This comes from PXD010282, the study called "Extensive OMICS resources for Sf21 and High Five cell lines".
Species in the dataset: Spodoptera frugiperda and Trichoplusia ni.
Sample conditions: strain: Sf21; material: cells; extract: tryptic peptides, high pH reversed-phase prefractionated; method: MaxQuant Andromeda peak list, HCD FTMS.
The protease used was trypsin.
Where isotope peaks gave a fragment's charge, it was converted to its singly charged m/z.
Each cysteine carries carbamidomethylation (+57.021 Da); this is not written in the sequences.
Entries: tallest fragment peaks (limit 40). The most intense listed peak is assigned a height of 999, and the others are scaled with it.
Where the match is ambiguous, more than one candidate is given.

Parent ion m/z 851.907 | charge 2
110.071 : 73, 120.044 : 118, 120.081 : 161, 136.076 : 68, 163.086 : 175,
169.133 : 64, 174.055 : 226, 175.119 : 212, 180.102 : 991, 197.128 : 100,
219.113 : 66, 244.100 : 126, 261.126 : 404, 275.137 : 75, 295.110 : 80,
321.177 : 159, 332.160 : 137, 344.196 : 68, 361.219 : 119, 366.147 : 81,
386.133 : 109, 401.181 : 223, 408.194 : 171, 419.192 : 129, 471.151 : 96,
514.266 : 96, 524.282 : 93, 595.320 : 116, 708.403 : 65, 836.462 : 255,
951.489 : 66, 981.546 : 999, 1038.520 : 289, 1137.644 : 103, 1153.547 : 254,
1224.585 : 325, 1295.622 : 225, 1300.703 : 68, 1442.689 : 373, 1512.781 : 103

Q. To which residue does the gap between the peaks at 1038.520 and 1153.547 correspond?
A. They sit 115.027 apart, and that matches aspartate (D) (residue mass 115.027).

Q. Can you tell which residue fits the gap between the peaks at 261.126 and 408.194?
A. The gap equals 147.068 and corresponds to phenylalanine (F), which has a residue mass of 147.068.

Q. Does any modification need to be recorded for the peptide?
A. Yes (oxidation on M2).

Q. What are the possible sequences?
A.
#1 LM[Oxidation]FAADSDQLAYSVR - very strong, 99%

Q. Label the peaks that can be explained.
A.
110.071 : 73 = ?, 120.044 : 118 = ?, 120.081 : 161 = imm. F, 136.076 : 68 = imm. Y, 163.086 : 175 = ?,
169.133 : 64 = ?, 174.055 : 226 = ?, 175.119 : 212 = y1, 180.102 : 991 = ?, 197.128 : 100 = b2-CH4SO,
219.113 : 66 = int FA, 244.100 : 126 = ?, 261.126 : 404 = b2, 275.137 : 75 = ?, 295.110 : 80 = int M[Oxidation]F,
321.177 : 159 = ?, 332.160 : 137 = ?, 344.196 : 68 = y3-NH3, 361.219 : 119 = y3, 366.147 : 81 = int M[Oxidation]FA,
386.133 : 109 = ?, 401.181 : 223 = ?, 408.194 : 171 = b3, 419.192 : 129 = ?, 471.151 : 96 = ?,
514.266 : 96 = ?, 524.282 : 93 = y4, 595.320 : 116 = y5, 708.403 : 65 = y6, 836.462 : 255 = y7,
951.489 : 66 = y8, 981.546 : 999 = ?, 1038.520 : 289 = y9, 1137.644 : 103 = ?, 1153.547 : 254 = y10,
1224.585 : 325 = y11, 1295.622 : 225 = y12, 1300.703 : 68 = ?, 1442.689 : 373 = y13, 1512.781 : 103 = ?

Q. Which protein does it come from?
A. NAD(+) kinase (LOC118280033, A0A9R0F428, Spodoptera frugiperda), residues 397 to 411; the same sequence is also encoded elsewhere (other genes: 2).

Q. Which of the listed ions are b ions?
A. b2 and b3.

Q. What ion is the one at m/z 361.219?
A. The ion y3 accounts for m/z 361.219: the last 3 residues (SVR), charge 1+.